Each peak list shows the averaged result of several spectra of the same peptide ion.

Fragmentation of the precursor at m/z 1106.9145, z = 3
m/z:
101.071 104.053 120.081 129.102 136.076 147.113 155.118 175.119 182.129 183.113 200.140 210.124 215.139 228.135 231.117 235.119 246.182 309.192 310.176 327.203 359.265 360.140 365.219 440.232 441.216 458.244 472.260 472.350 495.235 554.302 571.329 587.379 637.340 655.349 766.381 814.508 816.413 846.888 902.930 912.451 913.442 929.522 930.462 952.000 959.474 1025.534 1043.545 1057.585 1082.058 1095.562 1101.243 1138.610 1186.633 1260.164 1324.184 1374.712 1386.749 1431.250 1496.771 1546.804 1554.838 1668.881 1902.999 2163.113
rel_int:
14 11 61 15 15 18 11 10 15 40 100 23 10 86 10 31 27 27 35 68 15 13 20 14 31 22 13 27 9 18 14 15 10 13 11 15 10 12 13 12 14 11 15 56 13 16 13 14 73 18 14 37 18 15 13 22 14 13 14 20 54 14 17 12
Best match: QVVMLTEELLPYPHNPASIEQDQVDLIVK (confidence 99%)
Molecular formula: C149H240N36O47S
Theoretical neutral mass: 3317.7217 Da
Bond coverage: 21 of 28
Protein match: Citrate lyase alpha chain (citF, P75726)
Taxon: Escherichia coli
Stretches of unproven order: Q1-V2, P11-Y12, P13-H14, P16-A17, S18-I19, Q23-V24
Explained peaks:
a2: 200.14
b2: 228.14
y19 2+: 1082.06
b3: 327.20
y17 2+: 952.00
y14: 1554.84
y20 2+: 1138.61
b3-NH3: 310.18
internal PH: 235.12
b4-NH3: 441.22
y2: 246.18
y4: 472.35
b3-H2O: 309.19
b2-H2O: 210.12
y24 2+: 1374.71
b4: 458.24
y10: 1186.63
b5-NH3: 554.30
y1: 147.11
y17: 1903.00
b9-H2O: 1025.53
y5: 587.38
immonium Y: 136.08
y3: 359.27
y7: 814.51
b8: 930.46
y1-H2O: 129.10
y15: 1668.88
b5: 571.33
b4-H2O: 440.23
b8-NH3: 913.44
parent-NH3 3+: 1101.24
y26 2+: 1496.77
y12: 1386.75
y9: 1057.59
a1: 101.07
y23 2+: 1324.18
b9: 1043.55
b6-NH3: 655.35
y25 2+: 1431.25
internal TEE: 360.14
y19: 2163.11
b8-H2O: 912.45
immonium M: 104.05
y8: 929.52
internal LT: 215.14
internal VM: 231.12
internal PYPH: 495.24

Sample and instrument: The origin of the sample is Escherichia coli. How were the ions fragmented? By HCD.